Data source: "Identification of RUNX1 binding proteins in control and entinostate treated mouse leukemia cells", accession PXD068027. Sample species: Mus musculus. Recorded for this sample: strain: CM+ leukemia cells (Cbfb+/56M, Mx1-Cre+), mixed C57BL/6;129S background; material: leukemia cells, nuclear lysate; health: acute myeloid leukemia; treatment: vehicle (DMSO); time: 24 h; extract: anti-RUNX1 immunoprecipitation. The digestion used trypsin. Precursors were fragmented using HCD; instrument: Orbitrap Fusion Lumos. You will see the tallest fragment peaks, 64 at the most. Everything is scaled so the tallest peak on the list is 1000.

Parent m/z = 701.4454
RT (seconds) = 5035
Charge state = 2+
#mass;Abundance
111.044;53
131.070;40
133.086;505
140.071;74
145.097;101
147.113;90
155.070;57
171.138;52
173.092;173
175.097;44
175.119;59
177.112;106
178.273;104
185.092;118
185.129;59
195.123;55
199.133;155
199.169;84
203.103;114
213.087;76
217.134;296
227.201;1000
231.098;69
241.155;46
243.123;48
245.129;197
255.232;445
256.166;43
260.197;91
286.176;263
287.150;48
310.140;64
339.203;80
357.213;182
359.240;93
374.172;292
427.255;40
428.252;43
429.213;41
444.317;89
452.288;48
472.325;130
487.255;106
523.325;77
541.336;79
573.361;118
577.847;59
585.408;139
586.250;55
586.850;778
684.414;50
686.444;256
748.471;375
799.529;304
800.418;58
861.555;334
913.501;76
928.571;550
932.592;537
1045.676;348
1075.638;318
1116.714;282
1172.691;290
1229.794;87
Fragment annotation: y1 +R (175.12) | y3 +AL (359.24) | y4 +L (472.33) | y5 +L (585.41) | y6 +Y (748.47) | y7 +L (861.56) | y8 +A (932.59) | y9 +L (1045.68) | y10 +A (1116.71) | y11 +L (1229.79) | b2 +TA (173.09) | b3 +L (286.18) | b4 +A (357.21) | b6 +LA (541.34) | b4-H2O (339.20) | b5-H2O (452.29) | b6-H2O (523.33) | a2 (145.10) | int ALA (256.17)
Shortlist: {"TALALALYLLALR": 0.99}
Elemental formula: C67H116N16O16
Theoretical neutral mass: 1400.8755 Da
Source protein: Endoplasmic reticulum metallopeptidase 1 (Ermp1, Q3UVK0)
Position in protein: 67-79
Neutral mass: 1400.876 Da
Probable co-eluting peptide: ETPFELIEALLK (2+), giving y1 (147.11) | b2 (231.10) | y2 (260.20) | y4 (444.32) | y5 (573.36) | y6 (686.44) | y7 (799.53) | y8 (928.57) | y9 (1075.64) | y10 (1172.69)